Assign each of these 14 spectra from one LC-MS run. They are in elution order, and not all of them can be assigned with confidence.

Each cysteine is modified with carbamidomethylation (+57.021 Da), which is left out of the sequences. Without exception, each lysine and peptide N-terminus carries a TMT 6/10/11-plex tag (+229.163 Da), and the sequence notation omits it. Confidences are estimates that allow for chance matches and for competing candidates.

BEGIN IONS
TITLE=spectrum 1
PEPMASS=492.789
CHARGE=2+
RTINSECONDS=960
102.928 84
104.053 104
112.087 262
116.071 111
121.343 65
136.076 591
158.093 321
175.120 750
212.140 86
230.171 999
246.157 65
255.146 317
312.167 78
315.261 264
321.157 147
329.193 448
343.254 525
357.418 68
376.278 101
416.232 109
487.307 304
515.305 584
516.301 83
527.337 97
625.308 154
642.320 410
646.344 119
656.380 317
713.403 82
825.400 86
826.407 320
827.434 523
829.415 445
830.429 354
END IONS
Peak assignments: y1 = 175.120; y3 = 329.193; y6 = 642.320; b1 = 343.254; b3 = 527.337; b4 = 656.380; b5 = 713.403; y1-NH3 = 158.093; y2-NH3 = 255.146; y3-NH3 = 312.167; a1 = 315.261; imm(R-NH3) = 112.087; cleaved tag = 230.171
Peptide candidates:
1. LPSEGPR, 0.65
2. another sequence or form, 0.35

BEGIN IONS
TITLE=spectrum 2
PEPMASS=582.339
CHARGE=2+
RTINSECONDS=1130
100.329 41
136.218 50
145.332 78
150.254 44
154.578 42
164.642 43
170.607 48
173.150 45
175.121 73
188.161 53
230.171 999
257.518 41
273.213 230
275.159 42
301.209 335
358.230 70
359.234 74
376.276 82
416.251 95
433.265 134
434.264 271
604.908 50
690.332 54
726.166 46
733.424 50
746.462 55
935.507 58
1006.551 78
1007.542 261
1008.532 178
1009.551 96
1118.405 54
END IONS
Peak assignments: no ion series assigned
Peptide candidates: unknown

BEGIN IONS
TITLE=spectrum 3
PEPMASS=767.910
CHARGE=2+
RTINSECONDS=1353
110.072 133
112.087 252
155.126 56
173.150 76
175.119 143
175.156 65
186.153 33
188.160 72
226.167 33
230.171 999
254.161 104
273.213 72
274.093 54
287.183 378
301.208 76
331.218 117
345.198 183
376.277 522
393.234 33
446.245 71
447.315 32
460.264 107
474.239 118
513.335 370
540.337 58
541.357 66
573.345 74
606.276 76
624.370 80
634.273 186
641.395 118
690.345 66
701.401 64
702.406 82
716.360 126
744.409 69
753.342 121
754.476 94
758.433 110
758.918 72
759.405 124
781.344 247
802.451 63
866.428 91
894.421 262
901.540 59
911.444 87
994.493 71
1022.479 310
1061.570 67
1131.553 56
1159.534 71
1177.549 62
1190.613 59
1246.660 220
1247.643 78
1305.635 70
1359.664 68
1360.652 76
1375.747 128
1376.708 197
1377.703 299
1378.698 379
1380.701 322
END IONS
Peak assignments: no ion series assigned
Peptide candidates: unidentified

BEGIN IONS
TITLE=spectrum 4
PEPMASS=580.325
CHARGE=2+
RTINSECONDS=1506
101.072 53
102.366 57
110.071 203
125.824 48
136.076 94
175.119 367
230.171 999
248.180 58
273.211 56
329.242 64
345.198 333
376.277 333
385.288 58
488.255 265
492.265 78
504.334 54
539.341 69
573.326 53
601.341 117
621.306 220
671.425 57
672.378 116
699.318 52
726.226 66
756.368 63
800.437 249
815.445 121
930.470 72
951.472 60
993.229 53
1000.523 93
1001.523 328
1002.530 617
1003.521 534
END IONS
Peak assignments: no ion series assigned
Peptide candidates: no reliable match

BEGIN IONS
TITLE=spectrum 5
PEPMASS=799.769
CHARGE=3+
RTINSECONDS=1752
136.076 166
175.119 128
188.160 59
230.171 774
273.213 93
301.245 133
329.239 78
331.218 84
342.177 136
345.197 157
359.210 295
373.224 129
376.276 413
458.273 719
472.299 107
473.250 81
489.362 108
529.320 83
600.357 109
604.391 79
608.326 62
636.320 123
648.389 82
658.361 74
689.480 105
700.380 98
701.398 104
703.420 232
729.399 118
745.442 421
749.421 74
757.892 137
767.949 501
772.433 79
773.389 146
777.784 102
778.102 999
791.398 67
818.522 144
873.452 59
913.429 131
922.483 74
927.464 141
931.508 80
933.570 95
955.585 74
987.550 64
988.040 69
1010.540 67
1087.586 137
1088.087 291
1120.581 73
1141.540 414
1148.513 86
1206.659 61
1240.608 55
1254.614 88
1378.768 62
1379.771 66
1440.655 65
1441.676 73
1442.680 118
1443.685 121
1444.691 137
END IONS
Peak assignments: no ion series assigned
Peptide candidates: not identified
Several fragments fit a peptide of similar m/z: DQYYNIDVPSR (2+), giving y1 = 175.119; y4 = 458.273; b3 = 636.320; b5 = 913.429; b7 = 1141.540; b8 = 1240.608; y10 = 1254.614

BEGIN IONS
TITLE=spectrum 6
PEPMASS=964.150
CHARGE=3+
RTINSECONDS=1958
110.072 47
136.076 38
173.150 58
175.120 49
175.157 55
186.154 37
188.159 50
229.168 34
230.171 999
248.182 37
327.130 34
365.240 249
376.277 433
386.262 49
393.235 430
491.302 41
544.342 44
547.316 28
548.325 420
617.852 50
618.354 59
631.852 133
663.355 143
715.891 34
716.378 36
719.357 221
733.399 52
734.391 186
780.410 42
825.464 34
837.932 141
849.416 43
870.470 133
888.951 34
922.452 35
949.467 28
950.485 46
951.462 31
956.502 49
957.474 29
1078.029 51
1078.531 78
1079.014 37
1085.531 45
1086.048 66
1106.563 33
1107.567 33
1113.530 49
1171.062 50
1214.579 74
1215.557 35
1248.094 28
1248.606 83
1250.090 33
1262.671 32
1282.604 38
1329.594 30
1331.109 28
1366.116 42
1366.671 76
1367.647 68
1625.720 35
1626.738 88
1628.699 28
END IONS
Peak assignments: no ion series assigned
Peptide candidates: not identified

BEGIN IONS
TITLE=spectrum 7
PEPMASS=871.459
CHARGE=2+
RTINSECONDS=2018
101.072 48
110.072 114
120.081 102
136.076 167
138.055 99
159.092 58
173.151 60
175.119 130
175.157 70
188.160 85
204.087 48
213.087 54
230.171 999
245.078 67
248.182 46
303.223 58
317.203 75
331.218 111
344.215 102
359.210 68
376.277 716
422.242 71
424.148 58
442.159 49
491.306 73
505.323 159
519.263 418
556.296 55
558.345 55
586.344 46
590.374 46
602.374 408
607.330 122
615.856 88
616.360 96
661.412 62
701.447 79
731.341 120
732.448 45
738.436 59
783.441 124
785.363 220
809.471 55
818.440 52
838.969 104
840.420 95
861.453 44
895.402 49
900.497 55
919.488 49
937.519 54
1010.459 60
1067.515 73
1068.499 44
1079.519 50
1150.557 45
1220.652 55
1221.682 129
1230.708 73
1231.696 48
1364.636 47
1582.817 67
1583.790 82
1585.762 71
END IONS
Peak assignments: no ion series assigned
Peptide candidates: unknown

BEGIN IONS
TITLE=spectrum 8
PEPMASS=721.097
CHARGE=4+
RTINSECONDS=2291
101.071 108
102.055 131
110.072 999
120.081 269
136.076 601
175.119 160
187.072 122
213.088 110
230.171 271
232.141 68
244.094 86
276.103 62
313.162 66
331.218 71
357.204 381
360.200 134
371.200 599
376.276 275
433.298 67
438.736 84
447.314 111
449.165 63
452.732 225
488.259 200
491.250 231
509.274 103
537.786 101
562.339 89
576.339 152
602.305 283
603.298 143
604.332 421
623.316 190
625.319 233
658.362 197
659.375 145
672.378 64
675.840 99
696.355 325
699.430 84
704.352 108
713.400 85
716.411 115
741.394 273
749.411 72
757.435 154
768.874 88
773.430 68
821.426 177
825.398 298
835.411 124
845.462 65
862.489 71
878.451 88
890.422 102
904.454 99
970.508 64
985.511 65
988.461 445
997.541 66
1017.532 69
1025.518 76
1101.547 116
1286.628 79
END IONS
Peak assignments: y1 = 175.119; y2 = 232.141; y3 = 360.200; y4 = 488.259; y5 = 625.319; y5++ = 313.162; y6 = 696.355; y7 = 825.398; y8 = 988.461; y9 = 1101.547; b1 = 331.218; b2 = 491.250; b3 = 604.332; b4 = 741.394; b4++ = 371.200; b5 = 904.454; b5++ = 452.732; b6 = 1017.532; b6++ = 509.274; b7++ = 537.786; b8++ = 602.305; b9++ = 675.840; b10++ = 704.352; b11++ = 768.874; b13++ = 890.422; a3 = 576.339; a4 = 713.400; internal-GE = 187.072; internal-DQ = 244.094; internal-FGED = 449.165; imm(Q) = 101.071; imm(E) = 102.055; imm(H) = 110.072; imm(F) = 120.081; imm(Y) = 136.076; cleaved tag = 230.171
Peptide candidates:
1. TCLHYLGEFGEDQIYEAHQQGR as its M+1 isotope, 0.90
Share of listed intensity explained: 70% | Bond coverage: 20 of 21

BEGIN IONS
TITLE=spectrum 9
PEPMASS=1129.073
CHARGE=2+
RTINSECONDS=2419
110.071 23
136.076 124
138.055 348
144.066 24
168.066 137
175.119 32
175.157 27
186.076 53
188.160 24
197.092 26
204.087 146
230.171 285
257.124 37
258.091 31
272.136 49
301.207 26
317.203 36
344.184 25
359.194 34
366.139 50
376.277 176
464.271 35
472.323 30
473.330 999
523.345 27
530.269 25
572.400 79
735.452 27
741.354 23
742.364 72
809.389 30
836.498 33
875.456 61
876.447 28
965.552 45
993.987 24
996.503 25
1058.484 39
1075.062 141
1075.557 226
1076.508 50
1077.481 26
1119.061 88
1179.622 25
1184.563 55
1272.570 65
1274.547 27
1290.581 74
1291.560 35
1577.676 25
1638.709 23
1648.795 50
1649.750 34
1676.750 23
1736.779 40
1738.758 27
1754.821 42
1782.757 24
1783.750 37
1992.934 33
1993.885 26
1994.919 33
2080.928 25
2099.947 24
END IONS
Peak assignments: no ion series assigned
Peptide candidates: unknown

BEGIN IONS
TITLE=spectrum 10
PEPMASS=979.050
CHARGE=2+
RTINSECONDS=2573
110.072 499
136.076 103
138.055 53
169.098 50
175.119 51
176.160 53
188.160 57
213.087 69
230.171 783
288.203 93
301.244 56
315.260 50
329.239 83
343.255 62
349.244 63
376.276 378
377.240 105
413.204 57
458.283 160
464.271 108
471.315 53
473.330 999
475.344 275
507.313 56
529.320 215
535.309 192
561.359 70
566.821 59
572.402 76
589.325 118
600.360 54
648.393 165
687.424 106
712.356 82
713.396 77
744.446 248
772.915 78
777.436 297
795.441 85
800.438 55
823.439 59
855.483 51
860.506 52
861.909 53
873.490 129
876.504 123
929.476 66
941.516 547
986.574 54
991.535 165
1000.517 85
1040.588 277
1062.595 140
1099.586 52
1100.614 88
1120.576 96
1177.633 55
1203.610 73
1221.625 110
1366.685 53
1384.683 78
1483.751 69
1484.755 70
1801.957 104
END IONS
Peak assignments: no ion series assigned
Peptide candidates: unknown
Several fragments fit a peptide of similar m/z: VEAPSLDVHMDSPDINIEGPDVK (3+), giving y1 = 376.276; b2 = 458.283; y2 = 475.344; b3 = 529.320; y4 = 687.424; y5 = 744.446; y6 = 873.490; b7 = 941.516; y7 = 986.574; b8 = 1040.588; y8 = 1100.614; b9 = 1177.633

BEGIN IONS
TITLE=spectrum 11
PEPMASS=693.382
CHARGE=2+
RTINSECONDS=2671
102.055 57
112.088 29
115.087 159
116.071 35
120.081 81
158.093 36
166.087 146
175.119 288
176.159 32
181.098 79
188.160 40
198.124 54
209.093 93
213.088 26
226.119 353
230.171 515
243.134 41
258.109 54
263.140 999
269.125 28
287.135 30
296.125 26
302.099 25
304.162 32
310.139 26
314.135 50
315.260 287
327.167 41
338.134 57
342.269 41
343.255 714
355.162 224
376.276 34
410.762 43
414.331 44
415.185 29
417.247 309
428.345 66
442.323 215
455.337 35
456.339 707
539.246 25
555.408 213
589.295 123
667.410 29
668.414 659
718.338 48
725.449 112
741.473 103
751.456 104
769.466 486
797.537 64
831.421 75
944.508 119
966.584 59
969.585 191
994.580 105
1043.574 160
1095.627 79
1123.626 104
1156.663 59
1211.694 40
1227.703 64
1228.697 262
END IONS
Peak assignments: no ion series assigned
Peptide candidates: not identified

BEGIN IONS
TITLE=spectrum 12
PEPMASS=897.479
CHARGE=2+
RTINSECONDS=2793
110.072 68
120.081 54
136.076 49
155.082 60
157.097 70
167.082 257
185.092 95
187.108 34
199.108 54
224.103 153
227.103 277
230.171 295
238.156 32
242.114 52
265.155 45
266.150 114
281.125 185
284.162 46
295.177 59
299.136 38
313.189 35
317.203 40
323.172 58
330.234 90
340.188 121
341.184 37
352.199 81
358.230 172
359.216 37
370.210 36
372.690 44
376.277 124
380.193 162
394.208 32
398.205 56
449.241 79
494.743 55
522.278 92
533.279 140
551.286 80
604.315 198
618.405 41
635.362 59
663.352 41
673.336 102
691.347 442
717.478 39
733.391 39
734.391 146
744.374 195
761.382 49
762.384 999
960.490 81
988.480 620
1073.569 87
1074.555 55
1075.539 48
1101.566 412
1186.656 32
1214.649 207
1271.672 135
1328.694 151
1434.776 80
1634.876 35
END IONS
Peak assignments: no ion series assigned
Peptide candidates: none found

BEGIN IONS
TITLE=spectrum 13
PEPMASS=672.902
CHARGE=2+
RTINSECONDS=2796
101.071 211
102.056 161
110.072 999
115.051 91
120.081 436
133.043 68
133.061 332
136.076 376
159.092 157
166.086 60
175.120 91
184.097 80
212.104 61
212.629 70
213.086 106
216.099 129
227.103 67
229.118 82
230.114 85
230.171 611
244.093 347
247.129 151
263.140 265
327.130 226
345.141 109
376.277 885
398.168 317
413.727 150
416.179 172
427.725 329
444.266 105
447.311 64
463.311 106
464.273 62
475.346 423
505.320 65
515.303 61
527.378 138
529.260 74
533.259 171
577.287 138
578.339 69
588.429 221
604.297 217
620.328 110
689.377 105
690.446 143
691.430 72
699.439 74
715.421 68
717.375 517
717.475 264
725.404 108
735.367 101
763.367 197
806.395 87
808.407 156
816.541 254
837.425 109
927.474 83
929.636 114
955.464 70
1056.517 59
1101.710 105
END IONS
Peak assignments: no ion series assigned
Peptide candidates: no reliable match

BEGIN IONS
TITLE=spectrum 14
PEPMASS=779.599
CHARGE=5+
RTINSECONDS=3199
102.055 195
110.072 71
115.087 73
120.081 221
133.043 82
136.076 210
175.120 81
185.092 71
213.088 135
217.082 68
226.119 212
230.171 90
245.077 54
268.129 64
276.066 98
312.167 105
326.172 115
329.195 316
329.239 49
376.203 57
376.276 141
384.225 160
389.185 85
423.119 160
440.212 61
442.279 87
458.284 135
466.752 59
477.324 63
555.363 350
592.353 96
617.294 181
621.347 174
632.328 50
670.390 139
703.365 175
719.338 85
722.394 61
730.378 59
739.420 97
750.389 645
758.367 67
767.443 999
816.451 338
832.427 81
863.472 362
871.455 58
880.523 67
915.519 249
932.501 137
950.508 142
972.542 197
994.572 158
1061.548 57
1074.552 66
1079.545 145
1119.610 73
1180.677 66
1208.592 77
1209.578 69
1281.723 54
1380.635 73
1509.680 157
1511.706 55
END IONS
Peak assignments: no ion series assigned
Peptide candidates: none found

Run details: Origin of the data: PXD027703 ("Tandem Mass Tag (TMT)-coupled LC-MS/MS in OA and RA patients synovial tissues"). This sample is of Homo sapiens origin. Sample conditions: run type: fraction series; material: synovial tissue; mixed groups: rheumatoid arthritis pools and osteoarthritis pools; extract: high pH reversed-phase peptide fraction. The protease here was trypsin. Precursors were fragmented using HCD; instrument: Q Exactive.